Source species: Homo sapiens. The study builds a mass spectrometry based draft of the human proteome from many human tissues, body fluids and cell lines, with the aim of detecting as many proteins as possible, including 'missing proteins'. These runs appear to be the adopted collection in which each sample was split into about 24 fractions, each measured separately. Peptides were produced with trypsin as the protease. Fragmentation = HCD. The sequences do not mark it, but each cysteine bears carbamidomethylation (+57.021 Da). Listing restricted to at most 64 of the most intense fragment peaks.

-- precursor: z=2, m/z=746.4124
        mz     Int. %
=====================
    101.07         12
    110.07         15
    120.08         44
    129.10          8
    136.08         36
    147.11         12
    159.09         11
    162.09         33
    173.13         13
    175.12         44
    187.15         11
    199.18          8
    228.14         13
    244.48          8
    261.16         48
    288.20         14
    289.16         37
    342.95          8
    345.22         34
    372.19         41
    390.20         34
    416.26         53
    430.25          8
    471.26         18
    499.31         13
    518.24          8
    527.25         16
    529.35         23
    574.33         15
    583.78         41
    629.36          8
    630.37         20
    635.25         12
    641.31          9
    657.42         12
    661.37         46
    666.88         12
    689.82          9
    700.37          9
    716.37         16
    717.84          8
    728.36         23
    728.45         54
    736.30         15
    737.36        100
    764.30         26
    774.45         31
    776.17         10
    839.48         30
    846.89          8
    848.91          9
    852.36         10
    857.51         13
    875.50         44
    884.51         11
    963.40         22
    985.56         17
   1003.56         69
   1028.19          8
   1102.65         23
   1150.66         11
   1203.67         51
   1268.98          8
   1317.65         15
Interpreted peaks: [(175.12, "y(1) +R"), (288.20, "y(2) +L"), (416.26, "y(4) +GA"), (574.33, "y(6) +GT"), (661.37, "y(7) +S"), (774.45, "y(8) +I"), (875.50, "y(9) +T"), (1003.56, "y(10) +Q"), (1203.67, "y(12) +TV"), (289.16, "b(2) +[Acetyl]-FV"), (390.20, "b(3) +T"), (372.19, "b(3)-18"), (471.26, "b(4)-18"), (700.37, "b(6)-18"), (162.09, "a(1)"), (261.16, "a(2)"), (228.14, "int(VQ)"), (101.07, "immonium Q"), (120.08, "immonium F")]
Candidates: {"[Acetyl]-FVTVQTISGTGALR": "almost certain, 99%"}
Calculated monoisotopic mass: 1490.8093 Da
Error: +0.6 ppm
Explained intensity: 45%
Protein match: Aspartate aminotransferase, mitochondrial (GOT2, P00505)
Species: Homo sapiens
Precursor neutral mass: 1490.810 Da